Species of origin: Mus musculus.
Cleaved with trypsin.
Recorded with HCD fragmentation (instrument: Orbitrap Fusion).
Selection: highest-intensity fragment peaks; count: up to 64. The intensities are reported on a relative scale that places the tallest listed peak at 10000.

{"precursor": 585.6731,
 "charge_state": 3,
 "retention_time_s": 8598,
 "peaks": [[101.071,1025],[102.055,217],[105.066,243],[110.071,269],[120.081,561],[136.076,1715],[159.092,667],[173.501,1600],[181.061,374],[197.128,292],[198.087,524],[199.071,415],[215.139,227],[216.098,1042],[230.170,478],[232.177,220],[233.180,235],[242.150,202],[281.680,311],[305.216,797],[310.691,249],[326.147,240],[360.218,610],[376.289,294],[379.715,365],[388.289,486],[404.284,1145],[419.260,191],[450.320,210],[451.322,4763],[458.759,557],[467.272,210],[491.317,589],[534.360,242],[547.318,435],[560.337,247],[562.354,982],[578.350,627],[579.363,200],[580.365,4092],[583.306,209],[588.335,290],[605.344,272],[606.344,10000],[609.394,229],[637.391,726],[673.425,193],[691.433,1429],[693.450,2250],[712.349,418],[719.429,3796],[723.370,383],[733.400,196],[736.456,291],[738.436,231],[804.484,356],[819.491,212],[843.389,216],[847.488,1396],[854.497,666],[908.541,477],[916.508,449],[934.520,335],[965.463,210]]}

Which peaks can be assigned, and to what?
606.344 b3, 451.322 y1, 580.365 y2, 719.429 b4, 693.450 y3, 691.433 a4, 847.488 b5, 404.284 b1, 216.098 QS internal, 101.071 imm(Q), 562.354 y2-18, 305.216 whole tag, 578.350 a3, 491.317 b2, 198.087 QS-18 internal, 908.541 y5, 916.508 b6-18, 804.484 y4-17, 934.520 b6, 281.680 y2-18^2, 376.289 a1, 588.335 b3-18, 102.055 imm(E), 819.491 a5, 242.150 IQ internal

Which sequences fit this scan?
[TMTpro]-VSDIQSQLEK[TMTpro] 0.90

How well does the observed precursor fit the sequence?
-5.5 ppm, based on a calculated m/z of 585.6763.

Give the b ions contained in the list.
b1, b2, b3, b4, b5 and b6.

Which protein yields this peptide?
ATP-dependent RNA helicase DDX18 (Ddx18, Q8K363), residues 548 to 557.